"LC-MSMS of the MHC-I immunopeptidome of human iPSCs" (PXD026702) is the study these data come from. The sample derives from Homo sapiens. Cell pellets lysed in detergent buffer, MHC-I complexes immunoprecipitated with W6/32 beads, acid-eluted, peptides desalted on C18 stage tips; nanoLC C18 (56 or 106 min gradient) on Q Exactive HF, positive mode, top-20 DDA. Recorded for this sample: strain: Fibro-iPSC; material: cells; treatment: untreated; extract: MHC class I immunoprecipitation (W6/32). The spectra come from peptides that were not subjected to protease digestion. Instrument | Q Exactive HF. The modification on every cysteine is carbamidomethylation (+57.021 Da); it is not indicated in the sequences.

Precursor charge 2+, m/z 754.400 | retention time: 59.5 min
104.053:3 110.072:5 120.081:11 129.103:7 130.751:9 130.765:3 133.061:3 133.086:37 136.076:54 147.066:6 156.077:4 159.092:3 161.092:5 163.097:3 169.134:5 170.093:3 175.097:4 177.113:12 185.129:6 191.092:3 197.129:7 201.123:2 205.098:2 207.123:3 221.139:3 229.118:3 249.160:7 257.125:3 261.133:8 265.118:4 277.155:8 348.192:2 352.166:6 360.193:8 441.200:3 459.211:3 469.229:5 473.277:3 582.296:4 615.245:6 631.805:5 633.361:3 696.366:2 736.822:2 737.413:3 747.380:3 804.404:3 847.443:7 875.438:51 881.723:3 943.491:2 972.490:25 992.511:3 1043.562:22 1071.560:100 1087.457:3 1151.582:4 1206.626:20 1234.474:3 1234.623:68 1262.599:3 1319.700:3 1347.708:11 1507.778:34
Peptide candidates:
1) YAERVGAGAPVYLAA [confident, 99%]
Chemical formula: C69H106N18O20; Monoisotopic mass: 1506.7831 Da; Intensity explained: 64%; Backbone bonds with an ion: 7 of 14; Observed mass: 1506.785 Da
Fragment matches:
b11: 1071.56
b12: 1234.62
imm Y: 136.08
b9: 875.44
b10: 972.49
a11: 1043.56
a12: 1206.63
b13: 1347.71
internal-YL: 277.16
internal-PVY: 360.19
a9: 847.44
internal-PV: 197.13
internal-YL-CO: 249.16
internal-LA: 185.13
internal-PV-CO: 169.13
y2: 161.09
internal-PVYL: 473.28
b7: 747.38
internal-GAGA: 257.13
b8: 804.40
y6: 633.36
internal-YLA: 348.19